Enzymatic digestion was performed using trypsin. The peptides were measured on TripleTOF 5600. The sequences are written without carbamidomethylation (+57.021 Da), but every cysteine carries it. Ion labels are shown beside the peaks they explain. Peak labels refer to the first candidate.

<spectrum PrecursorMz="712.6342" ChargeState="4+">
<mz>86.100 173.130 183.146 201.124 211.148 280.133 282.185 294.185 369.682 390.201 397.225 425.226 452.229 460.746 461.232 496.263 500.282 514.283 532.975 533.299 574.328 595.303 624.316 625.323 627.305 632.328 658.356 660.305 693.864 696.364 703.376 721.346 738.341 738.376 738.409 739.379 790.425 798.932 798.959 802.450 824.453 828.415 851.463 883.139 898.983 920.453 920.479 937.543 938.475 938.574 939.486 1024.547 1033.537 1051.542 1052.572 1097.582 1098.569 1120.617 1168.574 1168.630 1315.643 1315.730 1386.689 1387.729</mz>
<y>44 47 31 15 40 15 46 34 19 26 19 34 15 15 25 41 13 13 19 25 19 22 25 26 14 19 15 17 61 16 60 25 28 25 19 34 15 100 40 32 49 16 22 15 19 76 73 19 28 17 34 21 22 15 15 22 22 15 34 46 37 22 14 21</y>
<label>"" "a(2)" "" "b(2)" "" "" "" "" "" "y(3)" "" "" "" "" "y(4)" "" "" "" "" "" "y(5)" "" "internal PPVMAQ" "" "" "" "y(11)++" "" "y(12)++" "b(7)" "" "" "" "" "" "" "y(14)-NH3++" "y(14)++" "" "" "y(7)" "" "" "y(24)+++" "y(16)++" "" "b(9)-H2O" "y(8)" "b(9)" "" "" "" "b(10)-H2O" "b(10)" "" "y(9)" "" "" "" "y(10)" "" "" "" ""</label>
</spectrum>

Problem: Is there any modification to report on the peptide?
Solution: Nope.

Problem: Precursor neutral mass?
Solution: First m/z − 1.00728, then × 4: 2846.508 Da.

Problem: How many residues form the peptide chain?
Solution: Number of residues: 26.

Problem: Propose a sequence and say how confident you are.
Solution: SLPPVMAQNLSIPLAFACLLHLANEK - confident

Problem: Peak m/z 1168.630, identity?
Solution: mz=1168.630; ion=y(10); description=the last 10 residues (ACLLHLANEK), charge 1+